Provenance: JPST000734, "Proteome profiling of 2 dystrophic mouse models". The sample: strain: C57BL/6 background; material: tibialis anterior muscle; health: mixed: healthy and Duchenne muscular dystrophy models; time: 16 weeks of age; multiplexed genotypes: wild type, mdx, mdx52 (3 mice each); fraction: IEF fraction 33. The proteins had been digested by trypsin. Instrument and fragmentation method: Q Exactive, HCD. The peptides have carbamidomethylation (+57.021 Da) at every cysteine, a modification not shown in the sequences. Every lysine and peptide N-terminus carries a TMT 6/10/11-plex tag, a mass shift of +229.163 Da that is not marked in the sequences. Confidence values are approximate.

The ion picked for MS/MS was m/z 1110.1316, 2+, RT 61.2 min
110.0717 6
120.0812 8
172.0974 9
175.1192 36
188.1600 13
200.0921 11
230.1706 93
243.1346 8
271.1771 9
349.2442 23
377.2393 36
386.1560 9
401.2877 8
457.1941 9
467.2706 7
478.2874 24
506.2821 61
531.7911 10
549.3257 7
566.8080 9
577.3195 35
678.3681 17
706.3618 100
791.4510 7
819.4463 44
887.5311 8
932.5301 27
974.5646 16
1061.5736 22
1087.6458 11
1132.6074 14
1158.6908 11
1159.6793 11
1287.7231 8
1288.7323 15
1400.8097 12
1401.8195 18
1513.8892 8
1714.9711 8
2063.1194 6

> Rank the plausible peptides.
FEAEILEAISSNSVVIIR - 99%

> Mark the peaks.
mz,ion
175.1192,y1 +R
401.2877,y3 +II
887.5311,y8
974.5646,y9 +S
1087.6458,y10 +I
1158.6908,y11 +A
1287.7231,y12 +E
1400.8097,y13 +L
1513.8892,y14 +I
377.2393,b1 +F
506.2821,b2 +E
577.3195,b3 +A
706.3618,b4 +E
819.4463,b5 +I
932.5301,b6 +L
1061.5736,b7 +E
1132.6074,b8 +A
271.1771,y2-NH3
349.2442,a1
478.2874,a2
549.3257,a3
678.3681,a4
791.4510,a5
243.1346,EI internal
120.0812,imm. F
230.1706,tag ion
1401.8195,y13 M+1

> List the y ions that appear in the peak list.
y1, y3, y8, y9, y10, y11, y12, y13 and y14.

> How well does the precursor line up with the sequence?
Theoretical m/z 1110.1279; mass error +3.4 ppm.

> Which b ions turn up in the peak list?
b1, b2, b3, b4, b5, b6, b7 and b8.